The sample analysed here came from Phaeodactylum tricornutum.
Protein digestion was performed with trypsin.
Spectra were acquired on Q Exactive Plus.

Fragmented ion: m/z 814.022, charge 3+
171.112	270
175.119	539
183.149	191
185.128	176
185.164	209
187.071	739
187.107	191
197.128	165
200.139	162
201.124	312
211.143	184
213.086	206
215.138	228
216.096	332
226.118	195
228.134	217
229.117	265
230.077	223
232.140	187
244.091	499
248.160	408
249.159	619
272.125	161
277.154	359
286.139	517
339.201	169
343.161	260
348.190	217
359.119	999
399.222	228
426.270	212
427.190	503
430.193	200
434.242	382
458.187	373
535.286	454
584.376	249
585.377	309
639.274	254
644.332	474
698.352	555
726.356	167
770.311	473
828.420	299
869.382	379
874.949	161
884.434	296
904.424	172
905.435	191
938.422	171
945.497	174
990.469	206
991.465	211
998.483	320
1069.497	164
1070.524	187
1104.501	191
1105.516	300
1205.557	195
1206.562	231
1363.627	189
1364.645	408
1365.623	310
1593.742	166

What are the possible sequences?
1) GDTVEHMVSANDDANWYTWTK [98%]

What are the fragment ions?
698.352 y5, 770.311 b7, 535.286 y4, 248.160 y2, 434.242 y3, 869.382 b8, 998.483 y7, 884.434 y6, 639.274 b6, 938.422 b9-H2O, 1069.497 y8

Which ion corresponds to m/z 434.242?
At m/z 434.242 the ion is y3, which denotes the last 3 residues (WTK), charge 1+.